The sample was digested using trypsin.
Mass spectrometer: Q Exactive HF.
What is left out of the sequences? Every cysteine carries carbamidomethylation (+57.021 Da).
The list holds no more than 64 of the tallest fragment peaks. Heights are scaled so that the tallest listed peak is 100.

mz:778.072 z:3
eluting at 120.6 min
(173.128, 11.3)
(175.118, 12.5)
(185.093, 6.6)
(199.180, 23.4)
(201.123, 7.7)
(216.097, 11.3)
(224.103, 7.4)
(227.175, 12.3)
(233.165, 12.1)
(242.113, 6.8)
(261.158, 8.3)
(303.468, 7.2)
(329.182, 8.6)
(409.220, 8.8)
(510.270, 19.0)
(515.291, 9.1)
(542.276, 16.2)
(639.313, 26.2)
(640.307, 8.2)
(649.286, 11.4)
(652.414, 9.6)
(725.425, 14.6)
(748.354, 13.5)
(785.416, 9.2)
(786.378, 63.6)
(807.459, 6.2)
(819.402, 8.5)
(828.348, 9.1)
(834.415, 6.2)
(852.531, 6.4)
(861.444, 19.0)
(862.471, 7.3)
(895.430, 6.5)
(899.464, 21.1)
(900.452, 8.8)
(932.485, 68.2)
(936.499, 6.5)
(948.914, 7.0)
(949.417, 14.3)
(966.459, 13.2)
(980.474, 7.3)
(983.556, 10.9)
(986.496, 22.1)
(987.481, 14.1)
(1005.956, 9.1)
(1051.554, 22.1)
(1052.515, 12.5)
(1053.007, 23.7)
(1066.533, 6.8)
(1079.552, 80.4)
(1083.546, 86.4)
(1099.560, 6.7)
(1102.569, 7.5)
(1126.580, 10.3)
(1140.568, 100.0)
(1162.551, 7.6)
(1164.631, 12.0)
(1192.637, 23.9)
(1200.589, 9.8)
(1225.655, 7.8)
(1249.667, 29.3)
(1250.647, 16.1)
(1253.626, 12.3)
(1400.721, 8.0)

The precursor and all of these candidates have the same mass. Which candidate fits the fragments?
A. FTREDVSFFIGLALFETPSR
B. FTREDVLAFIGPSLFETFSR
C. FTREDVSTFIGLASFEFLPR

B, i.e. FTREDVLAFIGPSLFETFSR. Ion types: b and y; matched: 4 for A, 18 for B and 5 for C.

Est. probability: 99%
Explained peaks: 175.12 = y1; 409.22 = y3; 510.27 = y4; 639.31 = y5; 786.38 = y6; 899.46 = y7; 986.50 = y8; 1083.55 = y9; 542.28 = y9^2; 1140.57 = y10; 1400.72 = y12; 649.29 = b5; 748.35 = b6; 861.44 = b7; 932.49 = b8; 1079.55 = b9; 1192.64 = b10; 1249.67 = b11; 1066.53 = y9-17; 1051.55 = a9; 173.13 = SL-28 internal; 185.09 = PS internal; 201.12 = SL internal; 224.10 = GPS-18 internal; 233.17 = FI-28 internal; 242.11 = GPS internal; 261.16 = FI internal